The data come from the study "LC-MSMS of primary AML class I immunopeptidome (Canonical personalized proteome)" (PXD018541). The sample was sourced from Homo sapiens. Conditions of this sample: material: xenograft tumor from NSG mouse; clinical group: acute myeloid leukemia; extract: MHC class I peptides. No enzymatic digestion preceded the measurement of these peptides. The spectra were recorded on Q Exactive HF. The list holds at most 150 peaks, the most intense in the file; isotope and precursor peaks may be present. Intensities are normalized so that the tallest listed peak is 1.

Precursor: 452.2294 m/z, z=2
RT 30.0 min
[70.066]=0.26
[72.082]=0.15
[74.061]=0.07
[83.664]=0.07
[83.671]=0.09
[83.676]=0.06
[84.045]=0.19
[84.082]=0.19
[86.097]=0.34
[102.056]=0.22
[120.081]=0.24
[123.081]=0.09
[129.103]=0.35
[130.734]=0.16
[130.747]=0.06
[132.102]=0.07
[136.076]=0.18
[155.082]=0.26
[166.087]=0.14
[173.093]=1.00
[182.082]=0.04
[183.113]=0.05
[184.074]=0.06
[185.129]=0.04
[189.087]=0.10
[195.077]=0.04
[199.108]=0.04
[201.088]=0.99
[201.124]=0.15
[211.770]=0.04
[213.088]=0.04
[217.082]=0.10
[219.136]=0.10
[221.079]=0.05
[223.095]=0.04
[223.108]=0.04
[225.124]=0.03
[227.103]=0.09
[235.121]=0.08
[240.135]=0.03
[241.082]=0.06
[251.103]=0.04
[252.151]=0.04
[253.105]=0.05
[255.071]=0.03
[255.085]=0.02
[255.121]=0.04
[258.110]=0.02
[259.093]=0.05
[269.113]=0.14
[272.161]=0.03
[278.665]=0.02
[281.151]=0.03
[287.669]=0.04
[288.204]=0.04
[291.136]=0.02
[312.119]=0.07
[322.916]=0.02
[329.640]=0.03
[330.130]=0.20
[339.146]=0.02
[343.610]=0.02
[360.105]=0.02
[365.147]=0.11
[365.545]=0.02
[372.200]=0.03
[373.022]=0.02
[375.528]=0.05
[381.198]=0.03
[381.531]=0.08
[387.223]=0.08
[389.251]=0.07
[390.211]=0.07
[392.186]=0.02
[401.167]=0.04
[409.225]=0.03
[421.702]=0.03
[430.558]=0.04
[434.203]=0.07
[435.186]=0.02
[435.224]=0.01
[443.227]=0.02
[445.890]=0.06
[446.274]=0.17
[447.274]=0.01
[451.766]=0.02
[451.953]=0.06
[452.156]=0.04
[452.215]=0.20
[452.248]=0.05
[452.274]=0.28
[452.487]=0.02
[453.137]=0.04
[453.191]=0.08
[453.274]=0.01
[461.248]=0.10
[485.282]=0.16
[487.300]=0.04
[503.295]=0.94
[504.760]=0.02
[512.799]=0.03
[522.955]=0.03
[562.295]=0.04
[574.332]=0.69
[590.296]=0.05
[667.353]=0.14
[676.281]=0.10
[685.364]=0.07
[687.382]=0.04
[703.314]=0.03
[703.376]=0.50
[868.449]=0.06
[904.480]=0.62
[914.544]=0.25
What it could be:
  AEEAGGTRL [0.99]
Mods: none
Molecular formula: C36H62N12O15
Calculated mass: 902.4458 Da
Precursor mass error: -1.7 ppm
Matched intensity: 46%
Bond coverage: 7 of 8
From protein: Proline-rich protein 12 (PRR12, Q9ULL5)
Neutral mass: 902.444 Da
Peak identities: a2 at 173.093; b2 at 201.088; y5 at 503.295; y6 at 574.332; y7 at 703.376; imm L/I at 86.097; imm E at 102.056; b3 at 330.130; imm E-H2O at 84.045; y4 at 446.274; y5-H2O at 485.282; y7-H2O at 685.364; imm T at 74.061; b3-H2O at 312.119; y3 at 389.251; y1 at 132.102; internal-EE-H2O at 241.082; internal-EE at 259.093; b4 at 401.167; y5 2+ at 252.151; y6 2+ at 287.669; y2 at 288.204; internal-GGTR at 372.200; internal-EAG at 258.110; precursor-H2O 2+ at 443.227; y6-H2O 2+ at 278.665; y4 M+1 at 447.274